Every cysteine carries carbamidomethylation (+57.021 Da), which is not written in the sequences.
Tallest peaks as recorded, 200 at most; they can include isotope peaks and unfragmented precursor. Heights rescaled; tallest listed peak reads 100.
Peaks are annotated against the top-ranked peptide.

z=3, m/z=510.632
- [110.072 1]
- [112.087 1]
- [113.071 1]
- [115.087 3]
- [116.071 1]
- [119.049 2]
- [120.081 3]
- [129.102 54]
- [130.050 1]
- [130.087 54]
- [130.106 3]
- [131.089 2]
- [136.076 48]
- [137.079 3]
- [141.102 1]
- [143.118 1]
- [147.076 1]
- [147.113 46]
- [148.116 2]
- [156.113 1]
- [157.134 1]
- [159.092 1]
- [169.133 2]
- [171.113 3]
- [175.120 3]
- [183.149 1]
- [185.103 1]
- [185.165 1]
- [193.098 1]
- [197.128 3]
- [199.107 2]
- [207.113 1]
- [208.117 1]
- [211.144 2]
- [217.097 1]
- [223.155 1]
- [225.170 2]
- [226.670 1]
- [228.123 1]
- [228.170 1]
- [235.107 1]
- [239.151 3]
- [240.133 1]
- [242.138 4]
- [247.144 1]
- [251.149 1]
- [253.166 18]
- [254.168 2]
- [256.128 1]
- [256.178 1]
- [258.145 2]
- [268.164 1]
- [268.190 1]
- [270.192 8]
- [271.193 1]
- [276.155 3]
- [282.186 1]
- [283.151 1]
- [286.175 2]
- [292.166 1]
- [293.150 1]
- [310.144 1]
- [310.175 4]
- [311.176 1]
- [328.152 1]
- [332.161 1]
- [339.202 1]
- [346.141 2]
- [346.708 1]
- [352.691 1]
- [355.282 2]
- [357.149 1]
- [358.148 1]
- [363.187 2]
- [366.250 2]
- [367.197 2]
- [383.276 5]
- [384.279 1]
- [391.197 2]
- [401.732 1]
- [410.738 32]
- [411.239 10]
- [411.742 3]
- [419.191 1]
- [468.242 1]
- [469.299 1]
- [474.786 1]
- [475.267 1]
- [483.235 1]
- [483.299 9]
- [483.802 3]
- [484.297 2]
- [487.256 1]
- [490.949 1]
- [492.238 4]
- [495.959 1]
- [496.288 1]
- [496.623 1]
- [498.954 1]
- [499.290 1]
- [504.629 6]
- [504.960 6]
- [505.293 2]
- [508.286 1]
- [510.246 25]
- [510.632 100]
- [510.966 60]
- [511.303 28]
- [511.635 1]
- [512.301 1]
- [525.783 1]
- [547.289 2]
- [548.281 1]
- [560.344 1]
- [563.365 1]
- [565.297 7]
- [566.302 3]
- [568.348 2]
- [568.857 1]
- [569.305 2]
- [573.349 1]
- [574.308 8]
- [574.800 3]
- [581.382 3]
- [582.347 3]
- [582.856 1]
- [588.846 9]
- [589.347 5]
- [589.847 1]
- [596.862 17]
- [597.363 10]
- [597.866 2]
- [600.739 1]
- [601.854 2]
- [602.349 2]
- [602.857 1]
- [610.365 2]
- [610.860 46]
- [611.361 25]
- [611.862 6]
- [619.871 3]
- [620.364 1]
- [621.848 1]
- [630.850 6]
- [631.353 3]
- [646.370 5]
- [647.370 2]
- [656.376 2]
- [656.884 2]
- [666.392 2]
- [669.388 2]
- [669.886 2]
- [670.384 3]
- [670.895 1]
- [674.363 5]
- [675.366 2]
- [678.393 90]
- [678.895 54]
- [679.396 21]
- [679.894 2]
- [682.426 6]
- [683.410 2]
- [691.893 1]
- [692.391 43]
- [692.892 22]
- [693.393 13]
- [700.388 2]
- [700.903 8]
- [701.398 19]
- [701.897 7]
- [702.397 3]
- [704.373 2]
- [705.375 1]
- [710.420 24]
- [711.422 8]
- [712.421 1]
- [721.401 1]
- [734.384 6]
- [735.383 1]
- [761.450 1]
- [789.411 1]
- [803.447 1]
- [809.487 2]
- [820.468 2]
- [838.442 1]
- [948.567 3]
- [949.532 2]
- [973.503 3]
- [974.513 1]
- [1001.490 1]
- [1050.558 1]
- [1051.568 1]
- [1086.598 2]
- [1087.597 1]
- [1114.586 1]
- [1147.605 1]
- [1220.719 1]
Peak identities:
- precursor^3, 510.632
- precursor^3 M+1, 510.966
- y1-H2O, 129.102
- y1-NH3, 130.087
- immonium Y, 136.076
- y1, 147.113
- b11^2, 610.860
- b12^2, 692.391
- y7^2, 410.738
- precursor^3 M+2, 511.303
- b11^2 M+1, 611.361
- b6, 710.420
- b12^2 M+1, 692.892
- b2-NH3, 253.166
- b12^2 M+2, 693.393
- y7^2 M+1, 411.239
- b8^2, 483.299
- b2, 270.192
- y10^2, 574.308
- b6 M+1, 711.422
- y5, 565.297
- b11^2 M+2, 611.862
- a6, 682.426
- precursor-H2O^3, 504.629
- y11^2, 630.850
- precursor-H2O^3 M+1, 504.960
- b3, 383.276
- y2, 310.175
- b8^2 M+1, 483.802
- b8-NH3, 948.567
- immonium Y M+1, 137.079
- y1-H2O M+1, 130.106
- y7^2 M+2, 411.742
- y11^2 M+1, 631.353
- b10^2, 582.347
- b5, 581.382
- internal-PT-CO, 171.113
- y5 M+1, 566.302
- b11-NH3^2, 602.349
- b11-H2O^2, 601.854
- internal-LP, 211.144
- y1-NH3 M+1, 131.089
- b3-NH3, 366.250
- b2-NH3 M+1, 254.168
- b7, 809.487
- internal-PT, 199.107
- precursor-H2O^3 M+2, 505.293
- y6-NH3, 704.373
- y1 M+1, 148.116
- y3, 367.197
- y12-NH3^2, 700.388
- a3, 355.282
- y7, 820.468
- y5-H2O, 547.289
- internal-VR, 256.178
- y2-H2O, 292.166
- b10-H2O^2, 573.349
- y6, 721.401
- b8-NH3^2, 474.786
- internal-PTG, 256.128
- y10, 1147.605
- immonium R-NH3, 112.087
- internal-LP-CO, 183.149
- b5-H2O^2, 282.186
- y7-H2O^2, 401.732
- b6 M+2, 712.421
- y11-H2O^2, 621.848
- b3 M+1, 384.279
- b11, 1220.719
- y9, 1050.558
- y7-NH3, 803.447
- y6-NH3 M+1, 705.375
- precursor^3 M+3, 511.635
- b11-NH3^2 M+1, 602.857
- b2 M+1, 271.193
- y5^2, 283.151
- b6-H2O^2, 346.708
- y9 M+1, 1051.568
- y2-NH3^2, 147.076
- b5-H2O, 563.365
- y4, 468.242
- y9^2, 525.783
- y2-NH3, 293.150
- y6-NH3^2, 352.691
- internal-PTGY, 419.191
- y2 M+1, 311.176
- internal-PTE, 328.152
Shortlist: {"LRLPTEVRPTGYK": 0.99}
PTMs: none; Formula: C69H116N20O19; Calculated mass: 1528.8726 Da; Cleavages seen: 11 of 12; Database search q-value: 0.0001; Source protein: Aminopeptidase (MXAN_7158, Q1CWF2); Species: Myxococcus xanthus; Measured neutral mass: 1528.874 Da

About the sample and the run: The sample comes from Myxococcus xanthus DK 1622. The protein sample was treated with trypsin for digestion. Mass spectrometer used: Q Exactive.